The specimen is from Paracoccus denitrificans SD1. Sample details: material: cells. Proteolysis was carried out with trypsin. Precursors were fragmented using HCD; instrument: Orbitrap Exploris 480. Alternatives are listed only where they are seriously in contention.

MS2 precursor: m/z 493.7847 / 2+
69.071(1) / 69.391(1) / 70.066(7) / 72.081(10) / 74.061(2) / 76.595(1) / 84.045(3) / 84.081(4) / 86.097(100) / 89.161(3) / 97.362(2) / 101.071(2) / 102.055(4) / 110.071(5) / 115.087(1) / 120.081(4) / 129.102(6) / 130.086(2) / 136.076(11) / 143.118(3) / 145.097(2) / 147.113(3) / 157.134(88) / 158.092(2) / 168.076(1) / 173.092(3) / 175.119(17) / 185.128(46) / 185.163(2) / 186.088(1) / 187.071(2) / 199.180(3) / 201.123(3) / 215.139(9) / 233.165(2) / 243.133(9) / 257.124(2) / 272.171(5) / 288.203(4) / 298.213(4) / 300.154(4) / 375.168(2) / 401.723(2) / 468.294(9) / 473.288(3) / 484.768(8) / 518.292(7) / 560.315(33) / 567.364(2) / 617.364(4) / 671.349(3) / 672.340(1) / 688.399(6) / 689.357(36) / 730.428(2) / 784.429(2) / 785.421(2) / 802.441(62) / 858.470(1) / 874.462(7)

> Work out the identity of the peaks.
y1 +R = 175.119 | y2 +I = 288.203 | y4 +NA = 473.288 | y5 +S = 560.315 | y6 +E = 689.357 | y7 +L = 802.441 | y7++ = 401.723 | b2 +AI = 185.128 | b3 +L = 298.213 | y1-NH3 = 158.092 | y6-H2O = 671.349 | y7-H2O = 784.429 | y7-NH3 = 785.421 | a2 = 157.134 | int. NA = 186.088 | int. LE-CO = 215.139 | int. LE = 243.133 | imm(E-H2O) = 84.045 | imm(L/I) = 86.097 | imm(E) = 102.055

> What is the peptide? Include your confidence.
AILESNAIR (0.99)

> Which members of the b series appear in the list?
b2 and b3.

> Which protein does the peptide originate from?
Transcriptional regulator, GntR family (Pden_1183, A1B194), residues 95 to 103.

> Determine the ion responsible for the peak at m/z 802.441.
m/z 802.441 is identified as y7, representing the last 7 residues (LESNAIR), charge 1+.